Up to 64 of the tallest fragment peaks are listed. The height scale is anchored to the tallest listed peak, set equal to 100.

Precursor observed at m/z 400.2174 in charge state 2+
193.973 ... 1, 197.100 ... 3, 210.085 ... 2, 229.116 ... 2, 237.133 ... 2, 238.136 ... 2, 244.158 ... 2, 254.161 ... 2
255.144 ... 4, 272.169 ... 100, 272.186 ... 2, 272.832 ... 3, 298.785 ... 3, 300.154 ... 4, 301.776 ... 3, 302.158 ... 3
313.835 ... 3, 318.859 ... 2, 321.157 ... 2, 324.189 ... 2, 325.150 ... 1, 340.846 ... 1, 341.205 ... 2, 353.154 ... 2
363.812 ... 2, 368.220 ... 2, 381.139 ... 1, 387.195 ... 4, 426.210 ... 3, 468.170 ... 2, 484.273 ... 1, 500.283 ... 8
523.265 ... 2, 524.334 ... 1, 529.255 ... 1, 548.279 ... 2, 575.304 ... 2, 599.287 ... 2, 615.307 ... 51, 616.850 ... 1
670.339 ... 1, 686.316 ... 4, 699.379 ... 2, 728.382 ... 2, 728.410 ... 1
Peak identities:
500.283	y(4)
615.307	y(5) +D
728.382	y(6) +L
300.154	b(3) +ALD
First choice: ALDDPIR (40%); alternatively ALDDIPR (35%); alternatively none of these (25%)
These differ by one swap of neighbours.

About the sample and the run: Organism(s): Caulobacter vibrioides NA1000. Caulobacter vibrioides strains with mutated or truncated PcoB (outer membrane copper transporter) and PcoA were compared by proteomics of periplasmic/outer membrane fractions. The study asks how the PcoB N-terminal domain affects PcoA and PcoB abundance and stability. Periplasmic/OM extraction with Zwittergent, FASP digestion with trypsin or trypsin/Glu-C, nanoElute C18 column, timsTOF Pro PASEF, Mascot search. Sample details: strain: NA1000; medium: PYE. Protease: trypsin. Instrument used: timsTOF Pro.